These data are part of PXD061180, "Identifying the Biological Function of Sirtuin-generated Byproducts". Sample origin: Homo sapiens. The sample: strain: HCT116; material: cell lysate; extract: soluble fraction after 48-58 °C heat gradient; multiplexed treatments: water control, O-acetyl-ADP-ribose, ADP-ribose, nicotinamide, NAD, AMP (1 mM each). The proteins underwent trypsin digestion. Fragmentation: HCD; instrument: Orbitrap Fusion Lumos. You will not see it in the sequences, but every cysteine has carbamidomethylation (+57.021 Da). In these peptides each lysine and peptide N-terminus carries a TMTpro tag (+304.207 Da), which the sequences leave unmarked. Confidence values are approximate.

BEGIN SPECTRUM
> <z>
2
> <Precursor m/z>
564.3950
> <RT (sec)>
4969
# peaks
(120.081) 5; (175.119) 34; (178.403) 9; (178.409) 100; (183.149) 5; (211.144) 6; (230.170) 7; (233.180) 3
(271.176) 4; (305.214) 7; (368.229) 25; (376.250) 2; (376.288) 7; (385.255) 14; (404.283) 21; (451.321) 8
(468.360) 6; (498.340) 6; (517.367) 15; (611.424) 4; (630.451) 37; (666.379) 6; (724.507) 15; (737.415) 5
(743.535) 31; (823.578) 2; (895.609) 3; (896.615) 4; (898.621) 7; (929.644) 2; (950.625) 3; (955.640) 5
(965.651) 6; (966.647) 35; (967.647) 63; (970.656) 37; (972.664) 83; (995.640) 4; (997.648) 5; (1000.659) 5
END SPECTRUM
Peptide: VILILPR [40%] / VLLLLPR [40%] / VILLLPR [10%]
I/L variants: identical fragment masses.
Neutral mass: 1126.775 Da
Labelled peaks for the leading candidate: 175.119 y1 | 305.214 tag ion | 368.229 y3-NH3 | 376.288 a1 | 385.255 y3 | 404.283 b1 | 498.340 y4 | 517.367 b2 | 611.424 y5 | 630.451 b3 | 724.507 y6 | 743.535 b4